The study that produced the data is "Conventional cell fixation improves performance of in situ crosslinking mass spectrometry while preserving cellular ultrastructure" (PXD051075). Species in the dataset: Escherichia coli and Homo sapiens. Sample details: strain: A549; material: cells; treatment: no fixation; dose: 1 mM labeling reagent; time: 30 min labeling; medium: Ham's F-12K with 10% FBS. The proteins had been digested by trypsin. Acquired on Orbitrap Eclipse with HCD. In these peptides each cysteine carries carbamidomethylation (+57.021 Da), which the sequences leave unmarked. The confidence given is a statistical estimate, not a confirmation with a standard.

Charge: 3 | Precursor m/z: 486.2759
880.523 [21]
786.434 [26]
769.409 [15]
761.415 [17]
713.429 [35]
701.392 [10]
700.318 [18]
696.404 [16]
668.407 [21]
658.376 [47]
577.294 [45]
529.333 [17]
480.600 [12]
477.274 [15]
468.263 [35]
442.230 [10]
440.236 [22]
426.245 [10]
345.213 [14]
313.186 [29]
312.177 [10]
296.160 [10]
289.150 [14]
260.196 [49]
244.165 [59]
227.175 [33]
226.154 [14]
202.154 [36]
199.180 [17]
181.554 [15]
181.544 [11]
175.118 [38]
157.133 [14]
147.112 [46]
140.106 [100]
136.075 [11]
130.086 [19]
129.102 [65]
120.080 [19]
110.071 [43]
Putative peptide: RIESPLK(prop)HQHR [90%]
Modified residues: propionylation on K7; Chemical formula: C63H105N23O17; Monoisotopic mass: 1455.8059 Da; Precursor mass error: -0.0 ppm; Intensity explained: 25%; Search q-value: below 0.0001; Protein match: mRNA export factor RAE1 (RAE1, P78406); Residues: 206-216; Neutral mass: 1455.806 Da; Residues the ladder does not order: R1-L6
Identified fragments: 110.071 immonium H, 175.118 y1, 289.150 y4 2+, 312.177 y2, 440.236 y3, 480.600 precursor-NH3 3+, 577.294 y4, 668.407 a6, 696.404 b6, 761.415 y5, 880.523 b7